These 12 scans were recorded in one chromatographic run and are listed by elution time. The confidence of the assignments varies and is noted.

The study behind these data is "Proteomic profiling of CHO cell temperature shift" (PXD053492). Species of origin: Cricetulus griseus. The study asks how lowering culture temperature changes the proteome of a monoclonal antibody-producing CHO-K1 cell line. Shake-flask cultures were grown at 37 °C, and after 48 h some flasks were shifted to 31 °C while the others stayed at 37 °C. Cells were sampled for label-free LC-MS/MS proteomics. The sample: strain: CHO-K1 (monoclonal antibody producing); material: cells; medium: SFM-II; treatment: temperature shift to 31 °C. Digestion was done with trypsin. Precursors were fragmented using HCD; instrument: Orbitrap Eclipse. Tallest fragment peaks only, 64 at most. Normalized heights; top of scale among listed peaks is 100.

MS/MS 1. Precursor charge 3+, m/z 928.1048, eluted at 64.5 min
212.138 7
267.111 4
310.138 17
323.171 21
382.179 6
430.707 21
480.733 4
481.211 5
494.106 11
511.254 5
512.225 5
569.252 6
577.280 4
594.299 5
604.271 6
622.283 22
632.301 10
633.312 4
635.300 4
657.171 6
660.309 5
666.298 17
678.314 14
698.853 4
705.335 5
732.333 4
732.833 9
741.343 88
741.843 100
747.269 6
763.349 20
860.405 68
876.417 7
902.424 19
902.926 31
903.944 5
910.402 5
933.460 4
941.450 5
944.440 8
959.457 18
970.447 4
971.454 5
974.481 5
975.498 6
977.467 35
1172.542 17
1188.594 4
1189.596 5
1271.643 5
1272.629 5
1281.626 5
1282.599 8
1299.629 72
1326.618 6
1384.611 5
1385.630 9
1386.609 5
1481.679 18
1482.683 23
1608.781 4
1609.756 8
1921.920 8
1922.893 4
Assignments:
512.225,y(4)+
569.252,y(5)+
666.298,y(6)+
763.349,y(7)+
382.179,y(7)++
860.405,y(8)+
430.707,y(8)++
1172.542,y(11)+
1384.611,y(13)+
1481.679,y(14)+
741.343,y(14)++
1609.756,y(15)+
902.424,y(17)++
577.280,b(6)+
678.314,b(7)+
876.417,b(9)+
977.467,b(10)+
1299.629,b(13)+
698.853,b(14)++
1608.781,b(16)+
267.111,y(2)-NH3+
971.454,y(9)-NH3+
732.333,y(14)-H2O++
732.833,y(14)-NH3++
944.440,y(18)-NH3++
660.309,b(7)-H2O+
959.457,b(10)-H2O+
1281.626,b(13)-H2O+
1282.599,b(13)-NH3+
310.138,int(PPD)
323.171,int(PPQ)
622.283,int(PPDPSQ)
632.301,int(PPQPPD)
741.843,y(14)++ isotope
902.926,y(17)++ isotope
1482.683,y(14)+ isotope
Peptide call: HSTPGPTPTTPPQPPDPSQPPPGPMQH with an M+2 precursor
Confidence in the match: near certain
Other possibilities: none
Backbone bonds with an ion: 13 of 26
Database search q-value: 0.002
Source protein: E3 ubiquitin-protein ligase PPP1R11 (Ppp1r11, G3HVU9)
Protein's organism: Cricetulus griseus

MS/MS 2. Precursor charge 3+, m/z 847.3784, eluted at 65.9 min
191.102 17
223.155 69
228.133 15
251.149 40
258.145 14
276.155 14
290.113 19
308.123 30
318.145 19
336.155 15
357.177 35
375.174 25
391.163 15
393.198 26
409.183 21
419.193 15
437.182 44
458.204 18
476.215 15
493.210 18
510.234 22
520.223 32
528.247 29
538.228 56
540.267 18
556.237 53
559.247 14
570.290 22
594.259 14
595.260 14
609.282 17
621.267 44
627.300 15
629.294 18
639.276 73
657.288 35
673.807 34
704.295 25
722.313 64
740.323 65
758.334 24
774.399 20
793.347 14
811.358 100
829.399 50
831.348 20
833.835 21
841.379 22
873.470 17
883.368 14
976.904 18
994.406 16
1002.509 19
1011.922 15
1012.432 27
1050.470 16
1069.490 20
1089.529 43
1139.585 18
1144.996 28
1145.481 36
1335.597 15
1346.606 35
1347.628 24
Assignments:
276.155,y(2)+
774.399,y(7)+
873.470,y(8)+
1002.509,y(9)+
1139.585,y(10)+
570.290,y(10)++
1144.996,y(19)++
251.149,b(2)+
831.348,b(7)+
994.406,b(8)+
833.835,b(13)++
883.368,b(14)++
1011.922,b(17)++
258.145,y(2)-H2O+
223.155,a(2)+
841.379,precursor-NH3+++
357.177,int(VGEA)
1012.432,b(17)++ isotope
Peptide call: HIDC[Carbamidomethyl]AYAYYNEHEVGEAIQEK with an M+1 precursor
Confidence in the match: very likely
Other possibilities: none
Backbone bonds with an ion: 9 of 20
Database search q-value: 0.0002
Source protein: Aldose reductase-related protein 2 (AKR1B8, O08782)
Protein's organism: Cricetulus griseus

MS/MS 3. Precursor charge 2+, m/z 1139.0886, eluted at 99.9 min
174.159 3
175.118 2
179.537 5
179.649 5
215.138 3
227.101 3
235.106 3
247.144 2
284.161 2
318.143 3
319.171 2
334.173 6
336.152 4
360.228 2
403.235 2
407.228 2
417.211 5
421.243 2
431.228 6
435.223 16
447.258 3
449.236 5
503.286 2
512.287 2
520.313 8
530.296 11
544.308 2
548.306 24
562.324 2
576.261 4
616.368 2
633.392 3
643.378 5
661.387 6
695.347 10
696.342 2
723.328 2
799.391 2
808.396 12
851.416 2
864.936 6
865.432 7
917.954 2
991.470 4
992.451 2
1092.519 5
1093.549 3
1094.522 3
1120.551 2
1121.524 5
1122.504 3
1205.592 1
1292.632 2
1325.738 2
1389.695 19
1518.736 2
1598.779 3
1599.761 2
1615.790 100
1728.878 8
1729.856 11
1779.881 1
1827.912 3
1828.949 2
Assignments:
175.118,y(1)+
319.171,y(3)+
576.261,y(5)+
991.470,y(9)+
1092.519,y(10)+
1205.592,y(11)+
1292.632,y(12)+
1389.695,y(13)+
695.347,y(13)++
1518.736,y(14)+
1615.790,y(15)+
808.396,y(15)++
1728.878,y(16)+
864.936,y(16)++
1827.912,y(17)+
215.138,b(2)+
449.236,b(4)+
548.306,b(5)+
661.387,b(6)+
1828.949,b(17)+
1598.779,y(15)-NH3+
799.391,y(15)-H2O++
284.161,b(3)-H2O+
431.228,b(4)-H2O+
530.296,b(5)-H2O+
643.378,b(6)-H2O+
421.243,a(4)+
520.313,a(5)+
633.392,a(6)+
227.101,int(PE)
235.106,int(SF)
247.144,int(FV)
318.143,int(TSF-H2O)
334.173,int(SFV)
336.152,int(TSF)
360.228,int(FVI)
435.223,int(TSFV)
447.258,int(SFVI)
865.432,y(16)++ isotope
Peptide call: ITSFVIPEPSLTSQTVQEGSR with an M+1 precursor
Confidence in the match: near certain
Other possibilities: none
Backbone bonds with an ion: 14 of 20
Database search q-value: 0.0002

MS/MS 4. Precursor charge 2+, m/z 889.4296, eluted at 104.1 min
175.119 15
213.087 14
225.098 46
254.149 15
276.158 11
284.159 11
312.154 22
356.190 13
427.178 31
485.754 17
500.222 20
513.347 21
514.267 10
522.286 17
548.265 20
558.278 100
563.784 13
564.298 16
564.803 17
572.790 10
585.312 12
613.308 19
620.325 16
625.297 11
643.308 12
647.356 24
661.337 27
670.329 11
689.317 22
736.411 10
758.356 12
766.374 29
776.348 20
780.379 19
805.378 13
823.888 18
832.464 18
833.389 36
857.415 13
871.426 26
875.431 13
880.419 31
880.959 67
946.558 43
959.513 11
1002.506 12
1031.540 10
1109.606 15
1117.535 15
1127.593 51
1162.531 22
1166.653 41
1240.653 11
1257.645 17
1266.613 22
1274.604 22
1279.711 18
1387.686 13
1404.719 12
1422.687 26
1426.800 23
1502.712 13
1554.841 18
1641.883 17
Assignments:
356.190,y(3)+
514.267,y(5)+
661.337,y(6)+
776.348,y(7)+
875.431,y(8)+
1274.604,y(12)+
1387.686,y(13)+
1502.712,y(14)+
1002.506,b(9)+
1117.535,b(10)+
1422.687,b(13)+
780.379,b(14)++
823.888,b(15)++
643.308,y(6)-H2O+
758.356,y(7)-H2O+
857.415,y(8)-H2O+
880.419,precursor-H2O++
Peptide call: KFDLGQDVVDFTGHSL
Confidence in the match: very likely
Other possibilities: none
Backbone bonds with an ion: 10 of 15
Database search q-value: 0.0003

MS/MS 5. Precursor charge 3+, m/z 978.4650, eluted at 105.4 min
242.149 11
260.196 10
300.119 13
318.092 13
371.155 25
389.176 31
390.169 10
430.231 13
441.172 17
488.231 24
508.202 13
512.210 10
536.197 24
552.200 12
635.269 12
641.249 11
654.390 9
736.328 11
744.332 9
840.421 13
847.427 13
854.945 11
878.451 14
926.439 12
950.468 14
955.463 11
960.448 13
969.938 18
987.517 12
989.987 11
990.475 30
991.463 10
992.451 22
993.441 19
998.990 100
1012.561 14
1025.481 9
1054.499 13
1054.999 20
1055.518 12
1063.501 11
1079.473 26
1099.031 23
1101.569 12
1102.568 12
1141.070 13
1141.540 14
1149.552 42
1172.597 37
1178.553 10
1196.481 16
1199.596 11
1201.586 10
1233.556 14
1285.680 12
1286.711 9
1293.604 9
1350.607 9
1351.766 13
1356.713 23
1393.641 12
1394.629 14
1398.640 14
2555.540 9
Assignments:
260.196,y(2)+
654.390,y(6)+
987.517,y(9)+
1101.569,y(10)+
1172.597,y(11)+
1285.680,y(12)+
1356.713,y(13)+
950.468,y(18)++
998.990,y(19)++
1063.501,y(20)++
1099.031,y(21)++
1149.552,y(22)++
536.197,b(5)+
635.269,b(6)+
736.328,b(7)+
1393.641,b(27)++
989.987,y(19)-H2O++
990.475,y(19)-NH3++
1054.499,y(20)-H2O++
1054.999,y(20)-NH3++
508.202,a(5)+
318.092,int(SDD)
441.172,int(PNND)
512.210,int(PNNDA)
641.249,int(PNNDAE)
1102.568,y(10)+ isotope
Peptide call: FSDDAVTAEPNNDAEALANGFEHSGLLK with an M+1 precursor
Confidence in the match: very likely
Other possibilities: none
Backbone bonds with an ion: 14 of 27
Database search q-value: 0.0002

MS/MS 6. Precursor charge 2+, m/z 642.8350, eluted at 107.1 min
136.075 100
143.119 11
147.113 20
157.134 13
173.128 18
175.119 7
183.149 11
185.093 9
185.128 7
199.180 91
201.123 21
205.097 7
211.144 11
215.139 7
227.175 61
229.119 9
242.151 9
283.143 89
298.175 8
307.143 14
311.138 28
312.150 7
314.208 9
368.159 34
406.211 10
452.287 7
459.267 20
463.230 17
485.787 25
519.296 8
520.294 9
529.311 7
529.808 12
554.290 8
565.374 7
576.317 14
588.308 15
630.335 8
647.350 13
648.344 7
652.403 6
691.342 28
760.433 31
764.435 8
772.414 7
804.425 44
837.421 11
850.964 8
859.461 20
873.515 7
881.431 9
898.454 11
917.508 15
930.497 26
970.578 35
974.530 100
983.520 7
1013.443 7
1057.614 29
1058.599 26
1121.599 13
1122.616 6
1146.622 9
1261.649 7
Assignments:
147.113,y(1)+
463.230,y(4)+
576.317,y(5)+
691.342,y(6)+
804.425,y(7)+
917.508,y(8)+
974.530,y(9)+
1121.599,y(10)+
311.138,b(2)+
368.159,b(3)+
283.143,a(2)+
199.180,int(LL-CO)
201.123,int(LD-CO)
205.097,int(FG)
227.175,int(LL)
229.119,int(LD)
136.075,Y immonium
Peptide call: YFGLLDIC[Carbamidomethyl]GVK
Confidence in the match: near certain
Other possibilities: none
Backbone bonds with an ion: 8 of 10
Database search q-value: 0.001

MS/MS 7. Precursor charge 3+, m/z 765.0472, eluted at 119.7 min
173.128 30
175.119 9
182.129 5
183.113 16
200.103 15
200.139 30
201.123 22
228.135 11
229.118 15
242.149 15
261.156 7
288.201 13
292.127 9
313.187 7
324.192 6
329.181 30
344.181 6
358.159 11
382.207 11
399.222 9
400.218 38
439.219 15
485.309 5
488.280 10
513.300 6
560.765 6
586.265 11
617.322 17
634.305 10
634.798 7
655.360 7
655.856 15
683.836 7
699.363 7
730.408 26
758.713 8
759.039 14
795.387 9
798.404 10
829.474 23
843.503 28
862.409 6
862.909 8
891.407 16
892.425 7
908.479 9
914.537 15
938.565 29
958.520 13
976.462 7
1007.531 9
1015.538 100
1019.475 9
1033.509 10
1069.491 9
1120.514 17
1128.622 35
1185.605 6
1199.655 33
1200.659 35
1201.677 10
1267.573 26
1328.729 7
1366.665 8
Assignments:
261.156,y(2)+
891.407,y(8)+
1019.475,y(9)+
1120.514,y(10)+
560.765,y(10)++
1267.573,y(11)+
634.305,y(11)++
1366.665,y(12)+
683.836,y(12)++
862.409,y(15)++
976.462,y(17)++
228.135,b(2)+
324.192,b(3)-NH3+
439.219,b(4)-NH3+
795.387,b(7)-H2O+
908.479,b(8)-H2O+
1007.531,b(9)-H2O+
200.139,a(2)+
758.713,precursor-H2O+++
759.039,precursor-NH3+++
358.159,int(DLE)
862.909,y(15)++ isotope
Peptide call: QVLDLEDLVFTQGSHFMANK with an M+1 precursor
Confidence in the match: very likely
Other possibilities: none
Backbone bonds with an ion: 9 of 19

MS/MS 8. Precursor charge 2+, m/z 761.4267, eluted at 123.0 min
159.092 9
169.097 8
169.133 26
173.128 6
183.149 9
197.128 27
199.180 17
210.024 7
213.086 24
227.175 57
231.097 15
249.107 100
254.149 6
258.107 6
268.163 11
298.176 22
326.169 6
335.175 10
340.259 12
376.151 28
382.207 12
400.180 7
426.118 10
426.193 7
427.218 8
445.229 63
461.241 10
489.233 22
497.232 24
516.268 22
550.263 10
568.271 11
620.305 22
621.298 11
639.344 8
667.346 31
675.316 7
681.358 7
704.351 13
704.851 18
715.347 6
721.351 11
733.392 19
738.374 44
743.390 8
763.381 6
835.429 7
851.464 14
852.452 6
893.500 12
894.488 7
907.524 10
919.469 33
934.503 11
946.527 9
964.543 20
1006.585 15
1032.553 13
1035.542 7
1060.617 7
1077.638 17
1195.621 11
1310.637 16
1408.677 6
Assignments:
249.107,y(2)+
445.229,y(4)+
516.268,y(5)+
227.175,b(2)+
340.259,b(3)+
907.524,b(9)+
1006.585,b(10)+
1077.638,b(11)+
231.097,y(2)-H2O+
427.218,y(4)-H2O+
199.180,a(2)+
268.163,int(IPG)
298.176,int(PVT)
382.207,int(PGIN)
400.180,int(GIND)
497.232,int(PGIND)
568.271,int(PGINDA)
Peptide call: ILIPGINDAVAPVTE
Confidence in the match: very likely
Other possibilities: none
Backbone bonds with an ion: 6 of 14
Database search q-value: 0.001
Source protein: Cytosolic non-specific dipeptidase (Cndp2, G3I692)
Protein's organism: Cricetulus griseus

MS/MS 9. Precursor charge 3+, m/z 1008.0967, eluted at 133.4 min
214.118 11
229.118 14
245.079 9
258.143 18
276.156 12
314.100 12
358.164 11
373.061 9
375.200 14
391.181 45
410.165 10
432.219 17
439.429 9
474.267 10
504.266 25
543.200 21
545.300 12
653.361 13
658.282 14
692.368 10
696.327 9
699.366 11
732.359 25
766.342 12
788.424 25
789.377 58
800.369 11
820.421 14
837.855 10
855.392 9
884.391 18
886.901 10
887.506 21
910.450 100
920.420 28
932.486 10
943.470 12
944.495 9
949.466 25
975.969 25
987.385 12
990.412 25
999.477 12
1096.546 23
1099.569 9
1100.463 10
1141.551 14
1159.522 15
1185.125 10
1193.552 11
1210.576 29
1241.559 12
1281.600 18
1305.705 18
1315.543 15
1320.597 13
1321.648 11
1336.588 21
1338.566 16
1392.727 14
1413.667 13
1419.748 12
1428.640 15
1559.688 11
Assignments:
276.156,y(2)+
391.181,y(3)+
504.266,y(4)+
732.359,y(6)+
789.377,y(7)+
920.420,y(8)+
1336.588,y(11)+
987.385,b(9)+
1100.463,b(10)+
258.143,y(2)-H2O+
358.164,y(6)-NH3++
1159.522,y(10)-NH3+
314.100,b(3)-H2O+
543.200,int(PDSQD)
Peptide call: DSEPDSQDLLDLEDIC[Carbamidomethyl]QQMGPMIDEK with an M+1 precursor
Confidence in the match: likely
Other possibilities: none

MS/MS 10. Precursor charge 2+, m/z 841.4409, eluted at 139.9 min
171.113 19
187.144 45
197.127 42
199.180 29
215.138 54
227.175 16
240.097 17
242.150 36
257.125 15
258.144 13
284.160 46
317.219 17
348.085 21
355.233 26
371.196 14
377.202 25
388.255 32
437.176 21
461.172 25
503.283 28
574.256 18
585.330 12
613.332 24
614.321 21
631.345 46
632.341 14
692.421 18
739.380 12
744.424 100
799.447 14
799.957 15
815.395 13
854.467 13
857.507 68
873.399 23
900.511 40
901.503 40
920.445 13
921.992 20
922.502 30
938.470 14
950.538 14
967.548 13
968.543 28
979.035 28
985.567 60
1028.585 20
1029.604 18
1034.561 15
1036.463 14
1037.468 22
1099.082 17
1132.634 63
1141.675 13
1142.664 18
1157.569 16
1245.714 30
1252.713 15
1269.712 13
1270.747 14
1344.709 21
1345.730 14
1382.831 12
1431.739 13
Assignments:
317.219,y(3)+
388.255,y(4)+
503.283,y(5)+
631.345,y(6)+
744.424,y(7)+
857.507,y(8)+
985.567,y(9)+
1132.634,y(10)+
215.138,b(2)+
613.332,y(6)-H2O+
967.548,y(9)-H2O+
968.543,y(9)-NH3+
197.127,b(2)-H2O+
284.160,b(3)-H2O+
187.144,a(2)+
171.113,int(GI)
199.180,int(LL-CO)
227.175,int(LL)
242.150,int(QL)
355.233,int(QLL)
Peptide call: ITSC[Carbamidomethyl]SFQLLQDAGIK with an M+1 precursor
Confidence in the match: very likely
Other possibilities: none
Backbone bonds with an ion: 9 of 14
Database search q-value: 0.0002
Source protein: Bifunctional phosphoribosylaminoimidazole carboxylase/phosphoribosylaminoimidazole succinocarboxamide synthetase (LOC100753190, A0A8C2LK56)
Protein's organism: Cricetulus griseus

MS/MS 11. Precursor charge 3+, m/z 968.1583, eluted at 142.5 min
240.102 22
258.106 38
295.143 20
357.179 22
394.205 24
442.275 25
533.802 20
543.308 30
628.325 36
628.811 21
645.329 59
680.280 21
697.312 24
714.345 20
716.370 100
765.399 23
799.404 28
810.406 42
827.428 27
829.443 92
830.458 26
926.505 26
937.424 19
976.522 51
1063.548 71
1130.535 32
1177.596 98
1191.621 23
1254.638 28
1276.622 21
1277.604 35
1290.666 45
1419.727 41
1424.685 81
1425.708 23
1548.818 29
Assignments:
645.329,y(5)+
716.370,y(6)+
829.443,y(7)+
976.522,y(8)+
1063.548,y(9)+
1177.596,y(10)+
1290.666,y(11)+
1419.727,y(12)+
714.345,b(7)+
827.428,b(8)+
926.505,b(9)+
765.399,y(13)-H2O++
697.312,b(7)-NH3+
810.406,b(8)-NH3+
258.106,int(QE)
357.179,int(VQE)
Peptide call: LNSGDNLIVEEAVQELNSFLAQENVR with an M+1 precursor
Confidence in the match: very likely
Other possibilities: none
Backbone bonds with an ion: 11 of 25
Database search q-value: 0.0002
Source protein: E3 ubiquitin protein ligase (Rnf20, G3HJY1)
Protein's organism: Cricetulus griseus

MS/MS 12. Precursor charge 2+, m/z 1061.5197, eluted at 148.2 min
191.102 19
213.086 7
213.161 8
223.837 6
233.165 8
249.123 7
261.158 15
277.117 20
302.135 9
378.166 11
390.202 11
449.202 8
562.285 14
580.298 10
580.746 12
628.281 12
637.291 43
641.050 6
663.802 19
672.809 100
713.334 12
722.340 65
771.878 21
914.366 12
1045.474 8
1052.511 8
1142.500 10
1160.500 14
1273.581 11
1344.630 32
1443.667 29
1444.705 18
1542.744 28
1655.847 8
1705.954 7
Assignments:
191.102,y(2)+
580.298,y(5)+
1045.474,b(9)+
1160.500,b(10)+
580.746,b(10)++
1273.581,b(11)+
637.291,b(11)++
1344.630,b(12)+
672.809,b(12)++
1443.667,b(13)+
722.340,b(13)++
1542.744,b(14)+
771.878,b(14)++
1655.847,b(15)+
302.135,y(3)-H2O+
449.202,y(4)-H2O+
562.285,y(5)-H2O+
914.366,b(8)-H2O+
1142.500,b(10)-H2O+
628.281,b(11)-H2O++
663.802,b(12)-H2O++
713.334,b(13)-H2O++
1052.511,precursor-H2O++
213.161,int(VL)
233.165,int(LF-CO)
249.123,int(FE-CO)
261.158,int(LF)
277.117,int(FE)
378.166,int(FET)
390.202,int(LFE)
Peptide call: EDEDDKTVLDLAVVLFETA
Confidence in the match: very likely
Other possibilities: none
Backbone bonds with an ion: 8 of 18
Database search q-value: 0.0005
Source protein: Endoplasmin (Hsp90b1, G3HQM6)
Protein's organism: Cricetulus griseus